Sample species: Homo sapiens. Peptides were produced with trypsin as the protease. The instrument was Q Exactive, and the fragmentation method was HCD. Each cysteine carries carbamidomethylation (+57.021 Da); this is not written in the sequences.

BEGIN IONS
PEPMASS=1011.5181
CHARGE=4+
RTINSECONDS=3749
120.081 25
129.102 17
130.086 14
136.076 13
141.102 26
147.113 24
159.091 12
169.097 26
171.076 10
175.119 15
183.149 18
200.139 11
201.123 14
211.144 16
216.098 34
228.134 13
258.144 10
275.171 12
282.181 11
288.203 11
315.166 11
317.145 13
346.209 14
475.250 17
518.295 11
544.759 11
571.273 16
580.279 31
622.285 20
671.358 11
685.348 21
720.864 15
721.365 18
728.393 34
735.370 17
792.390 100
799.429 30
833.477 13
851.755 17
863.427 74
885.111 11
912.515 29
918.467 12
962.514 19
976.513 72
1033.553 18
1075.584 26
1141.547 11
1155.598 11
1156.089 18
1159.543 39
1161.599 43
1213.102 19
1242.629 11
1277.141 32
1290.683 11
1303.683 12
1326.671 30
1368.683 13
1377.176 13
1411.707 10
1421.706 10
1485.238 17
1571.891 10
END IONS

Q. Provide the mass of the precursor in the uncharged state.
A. In daltons, 4042.043, from (m/z − 1.00728) × 4.

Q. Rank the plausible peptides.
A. APPPHQSTQSQPLASGSFLHQLDQVTSQVLAGLM(+15.99)EAQK
P(correct): 0.99
Not ruled out: n/a

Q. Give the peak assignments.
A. 147.113 (y1); 275.171 (y2); 346.209 (y3); 475.250 (y4); 622.285 (y5); 735.370 (y6); 792.390 (y7); 863.427 (y8); 976.513 (y9); 1075.584 (y10); 1290.683 (y12); 169.097 (b2); 1159.543 (b11); 580.279 (b11++); 685.348 (b13++); 720.864 (b14++); 1155.598 (b22++); 1213.102 (b23++); 1277.141 (b24++); 851.755 (b24+++); 1326.671 (b25++); 1377.176 (b26++); 918.467 (b26+++); 129.102 (y1-H2O); 130.086 (y1-NH3); 258.144 (y2-NH3); 728.393 (y7-CH4SO); 799.429 (y8-CH4SO); 912.515 (y9-CH4SO); 1141.547 (b11-H2O); 571.273 (b11-H2O++); 1368.683 (b26-NH3++); 1411.707 (b27-H2O++); 141.102 (a2); 183.149 (internal PL-CO); 200.139 (internal QV-CO); 201.123 (internal VT); 211.144 (internal PL); 216.098 (internal QS); 228.134 (internal QV); 282.181 (internal PLA); 315.166 (internal SQV); 317.145 (internal QST); 120.081 (imm(F)); 721.365 (b14++ iso1); 1156.089 (b22++ iso1)